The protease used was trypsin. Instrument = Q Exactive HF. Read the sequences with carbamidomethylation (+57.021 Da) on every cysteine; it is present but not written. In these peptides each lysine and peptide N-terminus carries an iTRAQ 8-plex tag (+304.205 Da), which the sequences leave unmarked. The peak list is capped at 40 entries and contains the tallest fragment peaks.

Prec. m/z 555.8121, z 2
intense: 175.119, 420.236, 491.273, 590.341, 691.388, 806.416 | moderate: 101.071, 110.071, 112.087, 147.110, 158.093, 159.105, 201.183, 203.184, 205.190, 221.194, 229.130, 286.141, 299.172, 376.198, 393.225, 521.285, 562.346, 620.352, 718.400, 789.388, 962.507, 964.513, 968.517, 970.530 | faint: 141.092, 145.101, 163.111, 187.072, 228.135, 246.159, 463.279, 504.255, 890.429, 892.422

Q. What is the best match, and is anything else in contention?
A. DAVQFAR, 99%

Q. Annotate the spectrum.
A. 691.388: y6+ | 175.119: y1+ | 491.273: b2+ | 420.236: b1+ | 590.341: b3+ | 718.400: b4+ | 101.071: imm Q | 158.093: y1-NH3+ | 229.130: y2-NH3+ | 376.198: y3-NH3+ | 521.285: y4+ | 112.087: imm R-NH3 | 620.352: y5+ | 393.225: y3+ | 299.172: internal AVQ | 562.346: a3+ | 504.255: y4-NH3+ | 246.159: y2+ | 228.135: internal VQ | 463.279: a2+

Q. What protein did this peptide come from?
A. Calpain-7 (CAPN7, A0A452FN84), residues 9 to 15.